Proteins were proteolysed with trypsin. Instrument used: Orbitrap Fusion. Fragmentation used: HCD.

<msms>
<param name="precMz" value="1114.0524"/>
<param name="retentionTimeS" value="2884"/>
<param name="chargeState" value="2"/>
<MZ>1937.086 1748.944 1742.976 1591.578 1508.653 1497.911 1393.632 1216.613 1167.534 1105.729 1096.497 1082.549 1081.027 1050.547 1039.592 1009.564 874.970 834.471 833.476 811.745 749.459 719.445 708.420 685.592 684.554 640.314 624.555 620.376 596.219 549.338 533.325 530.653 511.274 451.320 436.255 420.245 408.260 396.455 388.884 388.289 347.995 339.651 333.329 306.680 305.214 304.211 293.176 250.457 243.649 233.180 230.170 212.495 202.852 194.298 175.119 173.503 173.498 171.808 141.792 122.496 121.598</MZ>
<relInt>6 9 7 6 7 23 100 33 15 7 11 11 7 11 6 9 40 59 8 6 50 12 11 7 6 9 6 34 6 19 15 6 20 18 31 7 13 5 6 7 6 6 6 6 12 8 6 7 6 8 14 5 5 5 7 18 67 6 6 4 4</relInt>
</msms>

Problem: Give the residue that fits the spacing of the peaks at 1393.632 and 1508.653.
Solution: The distance between the peaks is 115.021, which fits the residue mass of aspartate (D), 115.027.

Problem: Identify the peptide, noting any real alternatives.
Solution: (tmtpro)-MLAVDPEAPTEEEHAQR (0.99)

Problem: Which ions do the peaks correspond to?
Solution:
175.119,y1
305.214,tag ion
408.260,a1
436.255,b1
511.274,y4
549.338,b2
620.376,b3
640.314,y5
719.445,b4
834.471,b5
1096.497,y9
1167.534,y10
1393.632,y12
1508.653,y13

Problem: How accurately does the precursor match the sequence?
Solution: Theory gives m/z 1114.0528; the error is then -0.4 ppm.

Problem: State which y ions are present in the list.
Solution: y1, y4, y5, y9, y10, y12 and y13.